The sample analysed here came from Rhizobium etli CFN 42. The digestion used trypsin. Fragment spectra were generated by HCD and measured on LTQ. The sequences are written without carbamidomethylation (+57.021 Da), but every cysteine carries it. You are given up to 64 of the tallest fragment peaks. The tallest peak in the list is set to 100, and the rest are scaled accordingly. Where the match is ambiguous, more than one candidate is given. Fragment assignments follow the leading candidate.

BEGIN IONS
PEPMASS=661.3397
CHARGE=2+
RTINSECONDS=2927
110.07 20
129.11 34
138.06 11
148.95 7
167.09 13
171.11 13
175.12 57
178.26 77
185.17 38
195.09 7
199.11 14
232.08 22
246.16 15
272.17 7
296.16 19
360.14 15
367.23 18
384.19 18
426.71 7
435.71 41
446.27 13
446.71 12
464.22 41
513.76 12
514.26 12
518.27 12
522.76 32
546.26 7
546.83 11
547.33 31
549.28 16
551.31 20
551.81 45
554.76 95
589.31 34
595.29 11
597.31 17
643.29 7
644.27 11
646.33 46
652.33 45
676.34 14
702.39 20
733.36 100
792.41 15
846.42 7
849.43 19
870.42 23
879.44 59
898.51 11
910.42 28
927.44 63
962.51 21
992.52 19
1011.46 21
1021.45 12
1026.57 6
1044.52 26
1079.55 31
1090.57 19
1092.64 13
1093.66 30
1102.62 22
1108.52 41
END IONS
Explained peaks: 733.36 b8, 927.44 y10, 175.12 y1, 646.33 y7, 652.33 precursor-18^2, 435.71 y9^2, 464.22 y10^2, 589.31 b6, 910.42 y10-17, 870.42 y9, 110.07 immonium H, 296.16 b3, 597.31 y13-17^2, 549.28 y12^2, 676.34 b7, 513.76 y11^2, 514.26 y11^2 M+1, 518.27 y5, 426.71 y9-18^2
ID: (pyro)-QIAVGHSGASAGQR [almost certain, 99%]
Modifications: cyclisation to pyroglutamate on the N-terminus
Molecular formula: C54H88N20O19
Calculated mass: 1320.6535 Da
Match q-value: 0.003
Protein match: Ribbon-helix-helix domain-containing protein (NXC12_CH00414, A0AAN1BC79)
Organism: Rhizobium etli
Precursor neutral mass: 1320.665 Da
Residues whose order the peaks leave open: Q1-I2, S10-Q13